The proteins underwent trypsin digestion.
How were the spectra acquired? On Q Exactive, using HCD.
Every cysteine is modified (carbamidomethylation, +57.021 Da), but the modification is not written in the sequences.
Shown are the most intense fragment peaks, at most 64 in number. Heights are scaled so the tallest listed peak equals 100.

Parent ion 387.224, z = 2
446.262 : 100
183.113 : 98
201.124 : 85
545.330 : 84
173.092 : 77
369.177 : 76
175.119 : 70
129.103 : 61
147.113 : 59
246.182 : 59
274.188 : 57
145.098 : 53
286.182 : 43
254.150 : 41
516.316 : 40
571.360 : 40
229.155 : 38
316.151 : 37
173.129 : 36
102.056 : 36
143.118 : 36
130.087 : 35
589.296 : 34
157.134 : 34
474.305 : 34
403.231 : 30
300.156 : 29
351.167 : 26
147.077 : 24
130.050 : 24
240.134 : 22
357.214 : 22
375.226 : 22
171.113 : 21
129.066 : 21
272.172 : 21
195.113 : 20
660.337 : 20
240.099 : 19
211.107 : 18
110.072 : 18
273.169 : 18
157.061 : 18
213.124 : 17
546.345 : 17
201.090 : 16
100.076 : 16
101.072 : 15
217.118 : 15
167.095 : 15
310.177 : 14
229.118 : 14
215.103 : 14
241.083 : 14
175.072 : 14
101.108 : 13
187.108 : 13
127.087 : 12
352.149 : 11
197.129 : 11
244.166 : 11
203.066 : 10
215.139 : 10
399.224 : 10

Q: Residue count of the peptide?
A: Residue count: 7.

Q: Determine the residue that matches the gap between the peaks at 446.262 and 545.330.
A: For a gap of 99.068, the match is valine (V), with residue mass 99.068.

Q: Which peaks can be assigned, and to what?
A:
  147.113 y1 +K
  246.182 y2 +V
  375.226 y3 +E
  446.262 y4 +A
  545.330 y5 +V
  273.169 y5++
  229.118 b2 +EV
  399.224 b4 +VA
  129.103 y1-H2O
  130.087 y1-NH3
  229.155 y2-NH3
  357.214 y3-H2O
  211.107 b2-H2O
  310.177 b3-H2O
  102.056 a1
  201.124 a2
  300.156 internal VAE
  101.108 imm. K

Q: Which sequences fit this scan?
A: EVVAEVK
Match probability: 99%

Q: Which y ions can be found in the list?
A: y1, y2, y3, y4 and y5.

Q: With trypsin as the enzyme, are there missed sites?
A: None were missed.

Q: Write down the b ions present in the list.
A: b2 and b4.

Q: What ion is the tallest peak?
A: m/z 446.262 represents y4, namely the last 4 residues (AEVK), charge 1+.